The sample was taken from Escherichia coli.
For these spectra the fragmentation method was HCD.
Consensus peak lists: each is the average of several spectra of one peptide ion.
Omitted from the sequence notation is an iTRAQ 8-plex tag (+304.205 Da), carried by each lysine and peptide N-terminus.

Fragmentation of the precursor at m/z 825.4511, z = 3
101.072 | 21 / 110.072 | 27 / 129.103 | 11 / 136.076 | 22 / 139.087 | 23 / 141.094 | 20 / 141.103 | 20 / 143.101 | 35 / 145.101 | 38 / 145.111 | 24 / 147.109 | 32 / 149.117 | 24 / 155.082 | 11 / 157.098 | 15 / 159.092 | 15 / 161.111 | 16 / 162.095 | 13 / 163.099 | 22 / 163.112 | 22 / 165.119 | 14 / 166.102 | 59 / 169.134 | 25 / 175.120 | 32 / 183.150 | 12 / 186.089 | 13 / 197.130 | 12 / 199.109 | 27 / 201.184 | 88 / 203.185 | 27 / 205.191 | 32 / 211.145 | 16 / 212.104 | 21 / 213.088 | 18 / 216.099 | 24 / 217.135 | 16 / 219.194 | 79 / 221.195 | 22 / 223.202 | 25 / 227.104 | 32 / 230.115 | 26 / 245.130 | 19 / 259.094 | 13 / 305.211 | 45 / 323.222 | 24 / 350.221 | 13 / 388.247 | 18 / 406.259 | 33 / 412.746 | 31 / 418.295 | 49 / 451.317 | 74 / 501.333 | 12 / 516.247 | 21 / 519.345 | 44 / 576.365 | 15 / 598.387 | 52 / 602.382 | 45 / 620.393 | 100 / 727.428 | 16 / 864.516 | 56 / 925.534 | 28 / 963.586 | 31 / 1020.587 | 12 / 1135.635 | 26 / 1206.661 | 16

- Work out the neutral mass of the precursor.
  2473.331 Da, calculated as (m/z − 1.00728) × 3.

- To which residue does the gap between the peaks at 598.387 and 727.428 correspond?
  Taking the difference yields 129.041, in agreement with glutamate (E), residue mass 129.043.

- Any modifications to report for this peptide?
  No, none.

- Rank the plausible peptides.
  TLTPFVGDANTQTPEFK
How sure: 99%
Could also be: none found

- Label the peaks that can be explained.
  imm. Q at 101.072, tag ion at 305.211, b1 at 406.259, y4 2+ at 412.746, y1 at 451.317, b2-H2O at 501.333, int. PFVGD at 516.247, b2 at 519.345, y2 at 598.387, b3-H2O at 602.382, b3 at 620.393, y3 at 727.428, b5 at 864.516, y5 at 925.534, b6 at 963.586, b7 at 1020.587, b8 at 1135.635, b9 at 1206.661

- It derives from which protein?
  Formate dehydrogenase-O major subunit (fdoG, P32176), residues 991 to 1007.

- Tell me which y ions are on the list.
  y1, y2, y3, y4 and y5.

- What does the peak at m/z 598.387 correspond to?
  The peak at m/z 598.387 is the ion y2, which here means the last 2 residues (FK), charge 1+.